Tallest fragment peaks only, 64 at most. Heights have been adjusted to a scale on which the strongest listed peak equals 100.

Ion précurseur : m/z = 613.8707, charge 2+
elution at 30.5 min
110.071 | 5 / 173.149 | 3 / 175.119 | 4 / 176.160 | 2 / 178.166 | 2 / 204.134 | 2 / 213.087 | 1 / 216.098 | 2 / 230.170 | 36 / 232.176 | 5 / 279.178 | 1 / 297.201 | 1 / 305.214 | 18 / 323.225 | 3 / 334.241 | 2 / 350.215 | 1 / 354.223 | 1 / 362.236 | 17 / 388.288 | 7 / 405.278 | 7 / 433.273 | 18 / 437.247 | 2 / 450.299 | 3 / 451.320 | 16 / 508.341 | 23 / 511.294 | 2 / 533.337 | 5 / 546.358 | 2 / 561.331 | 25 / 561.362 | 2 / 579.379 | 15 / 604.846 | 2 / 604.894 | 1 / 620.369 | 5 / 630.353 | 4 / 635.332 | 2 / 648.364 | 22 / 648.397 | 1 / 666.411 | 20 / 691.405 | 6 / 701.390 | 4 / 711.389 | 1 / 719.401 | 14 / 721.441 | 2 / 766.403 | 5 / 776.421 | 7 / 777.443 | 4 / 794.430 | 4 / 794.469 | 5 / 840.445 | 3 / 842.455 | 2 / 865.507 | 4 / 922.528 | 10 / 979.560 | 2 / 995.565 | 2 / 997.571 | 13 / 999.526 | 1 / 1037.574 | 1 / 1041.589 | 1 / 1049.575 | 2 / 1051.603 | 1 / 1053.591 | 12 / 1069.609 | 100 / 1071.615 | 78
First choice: (+304.21)-GAQSAGK(+304.21) (0.99)
PTMs: a TMTpro tag on the N-terminus and a TMTpro tag on K7
Formula: C40[13C]14H93N11[15N]4O16
Monoisotopic mass: 1225.7276 Da
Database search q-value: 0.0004
Source protein: Death-inducer obliterator 1 (Dido1, Q8C9B9)
Position in protein: 1717-1723
Precursor neutral mass: 1225.727 Da
Assignments: {"b3": 561.331, "y2": 508.341, "b4": 648.364, "y4": 666.411, "whole tag": 305.214, "b2": 433.273, "b1": 362.236, "y1": 451.320, "y3": 579.379, "b5": 719.401, "b6": 776.421, "a2": 405.278, "a5": 691.405, "a3": 533.337, "y5": 794.469, "a4": 620.369, "b5-H2O": 701.390, "y6": 865.507, "y5-NH3": 777.443, "b4-H2O": 630.353, "a1": 334.241, "internal SAG": 216.098, "y4-H2O": 648.397}

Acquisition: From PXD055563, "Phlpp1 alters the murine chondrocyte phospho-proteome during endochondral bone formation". Taxonomy: Mus musculus. The sample: material: chondrocytes; extract: total protein (unenriched); fraction: 06. Proteins were digested with trypsin. MS instrument: Orbitrap Fusion Lumos.